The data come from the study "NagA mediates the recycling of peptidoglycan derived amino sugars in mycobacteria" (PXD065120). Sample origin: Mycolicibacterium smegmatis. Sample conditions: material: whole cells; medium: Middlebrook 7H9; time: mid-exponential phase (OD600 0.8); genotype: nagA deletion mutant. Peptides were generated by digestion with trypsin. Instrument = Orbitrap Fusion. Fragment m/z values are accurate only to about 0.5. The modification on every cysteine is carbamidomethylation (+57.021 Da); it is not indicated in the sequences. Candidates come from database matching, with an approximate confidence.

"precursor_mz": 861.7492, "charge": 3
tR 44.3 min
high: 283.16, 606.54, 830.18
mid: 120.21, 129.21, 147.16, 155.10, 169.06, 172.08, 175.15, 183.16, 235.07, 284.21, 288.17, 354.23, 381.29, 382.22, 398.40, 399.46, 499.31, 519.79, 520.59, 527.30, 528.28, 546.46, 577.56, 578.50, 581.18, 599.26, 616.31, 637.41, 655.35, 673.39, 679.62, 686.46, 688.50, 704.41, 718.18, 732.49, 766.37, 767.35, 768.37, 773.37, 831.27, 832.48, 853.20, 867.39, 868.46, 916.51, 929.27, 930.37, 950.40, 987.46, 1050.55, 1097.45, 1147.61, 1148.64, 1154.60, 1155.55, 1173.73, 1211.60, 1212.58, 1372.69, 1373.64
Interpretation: LM[Oxidation]AGHELVTEGFAPGQVGSSAM[Oxidation]PHK
Chance of being right: 99%
PTMs: oxidation on M2 and oxidation on M22
Precursor mass error: +0.0 ppm
Intensity explained: 48%
Fragment ions: immonium F 120.21; y1-H2O 129.21; y1 147.16; y3 381.29; y5 599.26; y12^2 606.54; b6 655.35; y6 686.46; y21^3 732.49; b7 768.37; y7 773.37; y8 830.18; y8 iso1 831.27; b8 867.39; y9 929.27; y9 iso1 930.37; b9-H2O 950.40; b10 1097.45; b11 1154.60; b11 iso1 1155.55; y12 1211.60; y12 iso1 1212.58; b13 1372.69; b13 iso1 1373.64